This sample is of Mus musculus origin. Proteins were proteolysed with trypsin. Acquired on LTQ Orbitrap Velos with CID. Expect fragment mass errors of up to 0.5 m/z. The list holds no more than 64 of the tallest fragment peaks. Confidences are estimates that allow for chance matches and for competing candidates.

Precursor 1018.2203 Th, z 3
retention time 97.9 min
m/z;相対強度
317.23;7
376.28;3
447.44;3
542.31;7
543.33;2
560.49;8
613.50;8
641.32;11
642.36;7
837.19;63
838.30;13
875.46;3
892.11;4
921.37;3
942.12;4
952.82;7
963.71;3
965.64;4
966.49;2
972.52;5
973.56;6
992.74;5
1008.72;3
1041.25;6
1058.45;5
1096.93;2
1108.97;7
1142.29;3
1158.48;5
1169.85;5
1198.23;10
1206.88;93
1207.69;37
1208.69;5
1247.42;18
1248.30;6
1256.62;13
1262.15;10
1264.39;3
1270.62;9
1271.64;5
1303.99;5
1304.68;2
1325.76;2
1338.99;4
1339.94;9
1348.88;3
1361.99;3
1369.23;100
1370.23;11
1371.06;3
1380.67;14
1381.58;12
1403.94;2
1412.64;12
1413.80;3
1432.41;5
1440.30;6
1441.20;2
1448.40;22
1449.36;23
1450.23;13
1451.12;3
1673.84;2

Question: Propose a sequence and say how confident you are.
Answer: (tmt)-SPQVPVTC(nem)VDVFRPSNPWELAK(tmt)
Confidence: 99%

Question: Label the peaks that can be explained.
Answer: y18(2+) at 1206.88 | y12(2+) at 837.19 | b19(2+) or y19-H2O(2+) at 1247.42 | b10 at 1380.67 | y19(2+) at 1256.62 | b10 isotope at 1381.58 | b4 at 641.32 | y9 at 1270.62 | y3 at 560.49 | b1 at 317.23 | b16(2+) at 1041.25 | y9 isotope at 1271.64 | y6 at 972.52 | b13(2+) at 892.11 | y1 at 376.28 | y5 at 875.46